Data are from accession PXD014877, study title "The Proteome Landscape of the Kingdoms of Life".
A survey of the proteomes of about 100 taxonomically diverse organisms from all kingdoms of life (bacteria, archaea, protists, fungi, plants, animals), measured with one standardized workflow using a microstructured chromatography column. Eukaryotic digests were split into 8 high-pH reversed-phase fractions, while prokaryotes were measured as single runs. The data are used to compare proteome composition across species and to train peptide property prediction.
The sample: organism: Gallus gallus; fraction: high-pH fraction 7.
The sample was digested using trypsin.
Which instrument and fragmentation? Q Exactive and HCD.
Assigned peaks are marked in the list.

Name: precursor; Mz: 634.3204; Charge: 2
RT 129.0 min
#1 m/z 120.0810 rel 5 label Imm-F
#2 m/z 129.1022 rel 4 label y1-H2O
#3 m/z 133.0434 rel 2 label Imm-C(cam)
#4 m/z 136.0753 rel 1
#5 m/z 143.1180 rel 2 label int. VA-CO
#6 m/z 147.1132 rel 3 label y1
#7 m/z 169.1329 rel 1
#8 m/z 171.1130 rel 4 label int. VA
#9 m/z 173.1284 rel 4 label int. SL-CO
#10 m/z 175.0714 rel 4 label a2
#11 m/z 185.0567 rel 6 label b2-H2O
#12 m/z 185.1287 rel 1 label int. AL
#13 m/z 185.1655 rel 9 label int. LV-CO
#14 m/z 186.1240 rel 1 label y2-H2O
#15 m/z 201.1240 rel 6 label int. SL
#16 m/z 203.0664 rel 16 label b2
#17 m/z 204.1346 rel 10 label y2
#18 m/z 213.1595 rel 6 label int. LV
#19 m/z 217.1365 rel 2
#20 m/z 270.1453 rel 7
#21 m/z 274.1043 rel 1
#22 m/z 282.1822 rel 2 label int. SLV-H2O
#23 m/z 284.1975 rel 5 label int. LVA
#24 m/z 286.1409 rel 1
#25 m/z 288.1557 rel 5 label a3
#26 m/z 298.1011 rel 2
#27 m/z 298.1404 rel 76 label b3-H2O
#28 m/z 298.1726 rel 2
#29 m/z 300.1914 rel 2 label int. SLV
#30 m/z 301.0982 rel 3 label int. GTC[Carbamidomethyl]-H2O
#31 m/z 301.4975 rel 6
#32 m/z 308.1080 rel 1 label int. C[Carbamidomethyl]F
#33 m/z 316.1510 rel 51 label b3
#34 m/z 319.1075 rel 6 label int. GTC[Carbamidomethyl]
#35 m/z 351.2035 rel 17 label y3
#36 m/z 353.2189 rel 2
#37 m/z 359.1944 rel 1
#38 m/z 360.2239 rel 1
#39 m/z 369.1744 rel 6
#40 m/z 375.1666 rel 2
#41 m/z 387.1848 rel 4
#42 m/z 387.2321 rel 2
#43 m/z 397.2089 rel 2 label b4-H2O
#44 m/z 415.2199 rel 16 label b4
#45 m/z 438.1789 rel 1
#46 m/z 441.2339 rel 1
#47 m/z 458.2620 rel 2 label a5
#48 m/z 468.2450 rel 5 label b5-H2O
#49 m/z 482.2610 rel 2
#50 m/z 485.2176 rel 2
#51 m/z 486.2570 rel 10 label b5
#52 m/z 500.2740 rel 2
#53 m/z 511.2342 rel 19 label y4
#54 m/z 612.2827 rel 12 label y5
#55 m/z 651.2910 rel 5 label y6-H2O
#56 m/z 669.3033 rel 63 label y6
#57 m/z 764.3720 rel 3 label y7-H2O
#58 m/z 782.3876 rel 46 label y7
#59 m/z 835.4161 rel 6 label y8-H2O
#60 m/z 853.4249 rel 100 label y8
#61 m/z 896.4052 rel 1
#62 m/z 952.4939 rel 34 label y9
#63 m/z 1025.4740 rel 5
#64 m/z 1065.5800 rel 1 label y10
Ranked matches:
  DSLVALGTC[Carbamidomethyl]FGK - 99%
PTMs: carbamidomethylation on C9
Elemental formula: C55H90N14O18S
Intensity explained: 91%
Bonds covered: 10 of 11
Protein match: 60S ribosome subunit biogenesis protein NIP7 homolog (NIP7, A0A8V0Y567)
Protein positions: 67-78
Taxon: Gallus gallus